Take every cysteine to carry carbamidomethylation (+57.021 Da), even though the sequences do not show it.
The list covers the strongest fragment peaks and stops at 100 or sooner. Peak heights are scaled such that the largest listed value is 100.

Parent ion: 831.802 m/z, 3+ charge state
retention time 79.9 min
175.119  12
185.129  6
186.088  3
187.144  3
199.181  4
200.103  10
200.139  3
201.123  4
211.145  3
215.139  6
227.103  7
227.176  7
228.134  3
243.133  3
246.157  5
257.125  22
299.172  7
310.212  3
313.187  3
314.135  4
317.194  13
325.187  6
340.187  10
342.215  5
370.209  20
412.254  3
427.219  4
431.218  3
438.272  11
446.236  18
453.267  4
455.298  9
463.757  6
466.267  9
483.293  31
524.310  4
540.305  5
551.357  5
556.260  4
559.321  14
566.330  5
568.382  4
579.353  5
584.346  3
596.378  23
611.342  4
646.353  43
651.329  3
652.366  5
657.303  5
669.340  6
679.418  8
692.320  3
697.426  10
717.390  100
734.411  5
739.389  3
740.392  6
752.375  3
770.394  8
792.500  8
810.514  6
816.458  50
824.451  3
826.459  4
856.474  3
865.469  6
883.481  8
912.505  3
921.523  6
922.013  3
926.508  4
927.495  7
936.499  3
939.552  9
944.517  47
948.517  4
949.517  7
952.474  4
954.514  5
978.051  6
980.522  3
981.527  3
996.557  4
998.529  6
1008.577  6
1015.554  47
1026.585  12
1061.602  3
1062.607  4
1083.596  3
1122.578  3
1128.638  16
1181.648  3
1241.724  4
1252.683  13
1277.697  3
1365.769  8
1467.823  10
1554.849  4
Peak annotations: 175.119 = y1 | 185.129 = int LA | 186.088 = int GQ | 187.144 = int IT-CO | 199.181 = int LL-CO | 200.103 = int AQ | 200.139 = int QV-CO | 201.123 = int SL | 215.139 = int IT | 227.103 = int PE | 227.176 = int LL | 228.134 = int QV | 243.133 = int LE | 246.157 = y2 | 257.125 = b3 | 299.172 = int GQL | 313.187 = int LAQ | 314.135 = int ESP | 317.194 = y3 | 340.187 = int PEL | 342.215 = a4 | 370.209 = b4 | 412.254 = int GQLL | 427.219 = int LESP | 431.218 = int TLES | 446.236 = y4 | 453.267 = int PELL | 455.298 = a5 | 463.757 = y9-H2O^2 | 466.267 = b5-NH3 | 483.293 = b5 | 524.310 = int PELLA | 559.321 = y5 | 568.382 = a6 | 579.353 = b6-NH3 | 596.378 = b6 | 646.353 = y6 | 652.366 = int PELLAQ | 679.418 = b7-H2O | 697.426 = b7 | 717.390 = y7 | 734.411 = y14^2 | 792.500 = b8-H2O | 810.514 = b8 | 816.458 = y8 | 926.508 = y9-H2O | 927.495 = y9-NH3 | 939.552 = b9 | 944.517 = y9 | 949.517 = y18^2 | 998.529 = y10-NH3 | 1008.577 = b10-H2O | 1015.554 = y10 | 1026.585 = b10 | 1062.607 = y20^2 | 1128.638 = y11 | 1241.724 = y12 | 1252.683 = b12 | 1365.769 = b13 | 1467.823 = y14 | 1554.849 = y15
Proposed sequence: AGQLLITLESPELLAQVASLEAAR
Confidence: 0.99
Other possibilities: none
Elemental formula: C110H189N29O36
Calculated monoisotopic mass: 2492.3850 Da
Intensity explained: 81%
Protein: HlyD family efflux transporter periplasmic adaptor subunit (GPY51_13295, A0A6L9JKC7)
Protein positions: 63-86
Organism: Photorhabdus laumondii
Observed mass: 2492.384 Da
Residues the ladder does not order: A1-Q3, P11-E12

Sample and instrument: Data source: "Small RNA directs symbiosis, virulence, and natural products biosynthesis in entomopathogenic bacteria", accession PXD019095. In terms of species, the sample is from Photorhabdus laumondii. Digestion enzyme: trypsin. Acquired on Q Exactive.